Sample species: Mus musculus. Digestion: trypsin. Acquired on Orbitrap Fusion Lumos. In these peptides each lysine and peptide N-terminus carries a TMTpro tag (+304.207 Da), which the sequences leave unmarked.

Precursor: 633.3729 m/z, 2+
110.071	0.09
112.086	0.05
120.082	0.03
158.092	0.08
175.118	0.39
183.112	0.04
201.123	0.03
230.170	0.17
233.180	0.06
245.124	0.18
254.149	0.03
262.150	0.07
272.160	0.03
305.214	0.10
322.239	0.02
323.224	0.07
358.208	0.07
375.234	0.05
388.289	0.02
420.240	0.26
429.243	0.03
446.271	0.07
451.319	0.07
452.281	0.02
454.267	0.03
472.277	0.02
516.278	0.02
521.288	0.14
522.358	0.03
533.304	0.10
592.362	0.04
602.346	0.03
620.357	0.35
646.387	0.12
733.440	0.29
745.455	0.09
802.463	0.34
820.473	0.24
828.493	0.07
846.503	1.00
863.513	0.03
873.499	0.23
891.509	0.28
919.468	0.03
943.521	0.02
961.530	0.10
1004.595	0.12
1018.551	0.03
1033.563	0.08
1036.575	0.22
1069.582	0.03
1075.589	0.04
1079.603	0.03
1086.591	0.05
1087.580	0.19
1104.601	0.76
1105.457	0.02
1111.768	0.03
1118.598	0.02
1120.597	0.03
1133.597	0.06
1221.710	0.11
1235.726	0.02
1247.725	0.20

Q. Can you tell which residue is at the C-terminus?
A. R, that is, arginine.

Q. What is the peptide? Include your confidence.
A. DTVLSALSR
ID confidence: 99%
Next best: none close

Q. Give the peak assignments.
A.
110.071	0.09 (unassigned)
112.086	0.05 (R-NH3 immonium)
120.082	0.03 (unassigned)
158.092	0.08 (y(1)-NH3)
175.118	0.39 (y(1))
183.112	0.04 (int TV-H2O)
201.123	0.03 (int TV)
230.170	0.17 (unassigned)
233.180	0.06 (unassigned)
245.124	0.18 (y(2)-NH3)
254.149	0.03 (int LSA-H2O)
262.150	0.07 (y(2))
272.160	0.03 (int LSA)
305.214	0.10 (intact tag)
322.239	0.02 (unassigned)
323.224	0.07 (unassigned)
358.208	0.07 (y(3)-NH3)
375.234	0.05 (y(3))
388.289	0.02 (unassigned)
420.240	0.26 (b(1))
429.243	0.03 (y(4)-NH3)
446.271	0.07 (y(4))
451.319	0.07 (unassigned)
452.281	0.02 (unassigned)
454.267	0.03 (unassigned)
472.277	0.02 (unassigned)
516.278	0.02 (y(5)-NH3)
521.288	0.14 (b(2))
522.358	0.03 (unassigned)
533.304	0.10 (y(5))
592.362	0.04 (a(3))
602.346	0.03 (b(3)-H2O)
620.357	0.35 (b(3))
646.387	0.12 (y(6))
733.440	0.29 (b(4))
745.455	0.09 (y(7))
802.463	0.34 (b(5)-H2O)
820.473	0.24 (b(5))
828.493	0.07 (y(8)-H2O)
846.503	1.00 (y(8))
863.513	0.03 (a(6))
873.499	0.23 (b(6)-H2O)
891.509	0.28 (b(6))
919.468	0.03 (unassigned)
943.521	0.02 (unassigned)
961.530	0.10 (unassigned)
1004.595	0.12 (b(7))
1018.551	0.03 (unassigned)
1033.563	0.08 (unassigned)
1036.575	0.22 (unassigned)
1069.582	0.03 (unassigned)
1075.589	0.04 (unassigned)
1079.603	0.03 (unassigned)
1086.591	0.05 (unassigned)
1087.580	0.19 (unassigned)
1104.601	0.76 (unassigned)
1105.457	0.02 (unassigned)
1111.768	0.03 (unassigned)
1118.598	0.02 (unassigned)
1120.597	0.03 (unassigned)
1133.597	0.06 (unassigned)
1221.710	0.11 (unassigned)
1235.726	0.02 (unassigned)
1247.725	0.20 (unassigned)

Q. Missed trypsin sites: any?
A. No site was missed.

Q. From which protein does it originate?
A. Programmed cell death 6-interacting protein (Pdcd6ip, Q9WU78), residues 165 to 173.

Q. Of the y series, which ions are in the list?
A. y1, y2, y3, y4, y5, y6, y7 and y8.

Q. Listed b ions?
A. b1, b2, b3, b4, b5, b6 and b7.